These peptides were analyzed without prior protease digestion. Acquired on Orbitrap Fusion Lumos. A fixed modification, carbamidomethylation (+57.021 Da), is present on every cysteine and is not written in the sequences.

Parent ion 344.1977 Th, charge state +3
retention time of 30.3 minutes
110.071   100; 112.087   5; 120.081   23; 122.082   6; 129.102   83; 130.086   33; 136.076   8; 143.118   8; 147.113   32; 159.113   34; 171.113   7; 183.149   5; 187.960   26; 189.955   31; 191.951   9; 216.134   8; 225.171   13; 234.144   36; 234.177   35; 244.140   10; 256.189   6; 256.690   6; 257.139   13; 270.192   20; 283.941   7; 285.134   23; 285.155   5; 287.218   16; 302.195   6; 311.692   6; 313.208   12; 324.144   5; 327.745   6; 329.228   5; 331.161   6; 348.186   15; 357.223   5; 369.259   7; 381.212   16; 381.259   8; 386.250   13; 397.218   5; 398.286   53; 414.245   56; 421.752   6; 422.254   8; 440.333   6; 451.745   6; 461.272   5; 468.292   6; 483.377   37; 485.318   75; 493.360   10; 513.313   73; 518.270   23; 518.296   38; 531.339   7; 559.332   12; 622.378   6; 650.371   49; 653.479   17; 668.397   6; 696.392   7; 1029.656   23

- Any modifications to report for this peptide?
  No modification to report.

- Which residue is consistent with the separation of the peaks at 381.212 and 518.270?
  Between the peaks lies a gap of 137.058, matching histidine (H), for which the residue mass is 137.059.

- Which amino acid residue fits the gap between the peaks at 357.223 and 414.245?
  Gap 57.022: glycine (G), residue mass 57.021.

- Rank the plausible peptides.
  RSLGVHFSK
Est. probability: 99%

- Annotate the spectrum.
  110.07 -> immonium H, 112.09 -> immonium R-17, 120.08 -> immonium F, 129.10 -> y1-18, 130.09 -> y1-17, 147.11 -> y1, 216.13 -> y2-18, 234.14 -> y2, 244.14 -> b2, 329.23 -> a3, 357.22 -> b3, 381.21 -> y3, 386.25 -> a4, 397.22 -> b4-17, 414.25 -> b4, 485.32 -> a5, 513.31 -> b5, 518.27 -> y4, 622.38 -> a6, 650.37 -> b6
Probable co-eluting peptide: RIKIGLNSK (3+), giving 270.19 -> b2, 348.19 -> y3, 398.29 -> b3, 461.27 -> y4, 518.30 -> y5